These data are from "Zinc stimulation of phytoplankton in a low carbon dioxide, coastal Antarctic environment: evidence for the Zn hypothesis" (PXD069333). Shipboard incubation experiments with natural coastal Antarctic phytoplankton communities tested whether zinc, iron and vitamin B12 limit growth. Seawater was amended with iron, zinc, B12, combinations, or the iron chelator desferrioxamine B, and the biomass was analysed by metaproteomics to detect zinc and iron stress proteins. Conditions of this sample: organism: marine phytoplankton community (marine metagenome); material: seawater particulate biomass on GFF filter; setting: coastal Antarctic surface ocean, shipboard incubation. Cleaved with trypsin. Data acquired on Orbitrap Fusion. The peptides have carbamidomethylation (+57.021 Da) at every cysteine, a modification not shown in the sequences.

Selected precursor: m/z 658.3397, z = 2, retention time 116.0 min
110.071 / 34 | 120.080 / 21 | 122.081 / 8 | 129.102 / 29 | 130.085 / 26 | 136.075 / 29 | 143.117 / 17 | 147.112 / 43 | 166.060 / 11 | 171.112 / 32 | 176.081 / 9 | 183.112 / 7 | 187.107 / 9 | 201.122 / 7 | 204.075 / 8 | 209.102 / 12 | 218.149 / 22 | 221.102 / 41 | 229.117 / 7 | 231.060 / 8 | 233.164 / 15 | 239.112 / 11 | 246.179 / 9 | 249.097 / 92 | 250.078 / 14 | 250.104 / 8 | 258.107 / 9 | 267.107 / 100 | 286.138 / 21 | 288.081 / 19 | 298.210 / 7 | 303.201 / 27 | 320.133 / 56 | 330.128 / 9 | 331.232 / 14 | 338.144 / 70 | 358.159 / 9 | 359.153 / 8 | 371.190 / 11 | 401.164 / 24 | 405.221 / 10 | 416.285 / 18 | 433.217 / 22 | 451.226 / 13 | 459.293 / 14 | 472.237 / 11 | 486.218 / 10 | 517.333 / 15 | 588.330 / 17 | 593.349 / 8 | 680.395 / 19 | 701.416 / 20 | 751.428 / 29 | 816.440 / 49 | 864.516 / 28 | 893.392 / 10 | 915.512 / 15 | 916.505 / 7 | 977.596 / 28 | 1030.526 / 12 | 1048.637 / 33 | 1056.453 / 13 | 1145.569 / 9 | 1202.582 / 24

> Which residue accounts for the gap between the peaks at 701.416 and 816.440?
Measured gap 115.024 versus residue mass 115.027: a match to aspartate (D).

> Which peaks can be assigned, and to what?
  129.102 y1-H2O
  130.085 y1-NH3
  143.117 a2
  147.112 y1
  171.112 b2
  201.122 y2-NH3
  218.149 y2
  286.138 b3
  288.081 int(GDD)
  330.128 int(DDV)
  331.232 y3
  358.159 int(DLE)
  371.190 int(LEQ)
  401.164 b4
  459.293 y4
  486.218 int(DLEQ)
  588.330 y5
  701.416 y6
  816.440 y7
  915.512 y8
  1030.526 y9
  1145.569 y10
  1202.582 y11

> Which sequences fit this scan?
- LGDDVDLEQLAK	99%
Likely also present: EHALLAYTLGVK, 2+, precursor 657.87. Ions: y2 246.179, b2 267.107, y3 303.201, b3 338.144, y4 416.285, b4 451.226, y5 517.333, y6 680.395, y7 751.428, y8 864.516, y9 977.596, y10 1048.637